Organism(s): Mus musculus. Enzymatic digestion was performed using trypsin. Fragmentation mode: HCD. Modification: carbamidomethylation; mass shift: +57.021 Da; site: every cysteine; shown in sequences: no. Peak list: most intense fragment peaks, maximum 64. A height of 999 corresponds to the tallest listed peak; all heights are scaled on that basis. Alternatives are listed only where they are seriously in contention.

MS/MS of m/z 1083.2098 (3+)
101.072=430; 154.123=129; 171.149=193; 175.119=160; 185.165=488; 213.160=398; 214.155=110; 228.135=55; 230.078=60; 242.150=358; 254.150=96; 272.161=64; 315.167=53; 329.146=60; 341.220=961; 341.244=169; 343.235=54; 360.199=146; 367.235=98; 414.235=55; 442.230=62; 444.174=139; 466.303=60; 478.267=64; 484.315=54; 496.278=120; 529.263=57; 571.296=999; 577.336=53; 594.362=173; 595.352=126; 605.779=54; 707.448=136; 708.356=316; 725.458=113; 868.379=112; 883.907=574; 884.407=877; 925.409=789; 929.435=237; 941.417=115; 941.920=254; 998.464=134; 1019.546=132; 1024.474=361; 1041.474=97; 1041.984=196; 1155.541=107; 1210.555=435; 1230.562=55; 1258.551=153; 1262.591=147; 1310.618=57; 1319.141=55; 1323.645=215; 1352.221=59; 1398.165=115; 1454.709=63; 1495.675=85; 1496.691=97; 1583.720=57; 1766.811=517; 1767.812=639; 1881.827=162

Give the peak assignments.
175.119: y1 +R | 360.199: y3 +GQ | 571.296: y5 +PN | 708.356: y6 +H | 868.379: y7 +C | 925.409: y8 +G | 1024.474: y9 +V | 1210.555: y10 +W | 605.779: y10++ | 1323.645: y11 +I | 1495.675: y13 +GD | 1766.811: y16 +PSS | 883.907: y16++ | 1881.827: y17 +D | 941.417: y17++ | 1041.474: y19++ +SI | 213.160: b2 +VL | 341.220: b3 +Q | 725.458: b7 | 594.362: b6-H2O | 595.352: b6-NH3 | 707.448: b7-H2O | 185.165: a2 | 214.155: internal LQ-CO | 228.135: internal NL | 230.078: internal DN | 242.150: internal LQ | 254.150: internal LGT-H2O | 272.161: internal LGT | 315.167: internal NLS | 329.146: internal VDN | 442.230: internal LVDN | 444.174: internal PSSGD | 101.072: immonium Q | 884.407: y16++ iso1 | 941.920: y17++ iso1 | 1041.984: y19++ iso1 | 1496.691: y13 iso1 | 1767.812: y16 iso1

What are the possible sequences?
VLQLGTLVDNLSIDPSSGDIWVGCHPNGQR [99%]